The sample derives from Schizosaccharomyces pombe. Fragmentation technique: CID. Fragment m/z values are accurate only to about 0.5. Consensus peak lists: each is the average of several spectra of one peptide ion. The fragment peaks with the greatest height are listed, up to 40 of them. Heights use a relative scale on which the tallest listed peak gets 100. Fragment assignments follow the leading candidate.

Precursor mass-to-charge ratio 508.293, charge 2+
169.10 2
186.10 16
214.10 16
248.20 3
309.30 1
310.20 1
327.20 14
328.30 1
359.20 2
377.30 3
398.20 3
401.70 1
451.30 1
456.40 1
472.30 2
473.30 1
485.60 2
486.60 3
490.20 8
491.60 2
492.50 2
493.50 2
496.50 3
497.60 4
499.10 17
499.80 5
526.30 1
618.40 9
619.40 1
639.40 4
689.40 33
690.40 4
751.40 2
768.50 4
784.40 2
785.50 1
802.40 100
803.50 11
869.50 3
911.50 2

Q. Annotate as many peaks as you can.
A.
y2	248.20
y3	377.30
y4	490.20
y5	618.40
y6	689.40
y7	802.40
b2	214.10
b3	327.20
b4	398.20
b5	526.30
b6	639.40
b7	768.50
b8	869.50
b7-NH3	751.40
a2	186.10
precursor-H2O++	499.10
y5 M+1	619.40
y6 M+1	690.40
y7 M+1	803.50

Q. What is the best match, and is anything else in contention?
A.
1. NVLAQLETK, secure, 99%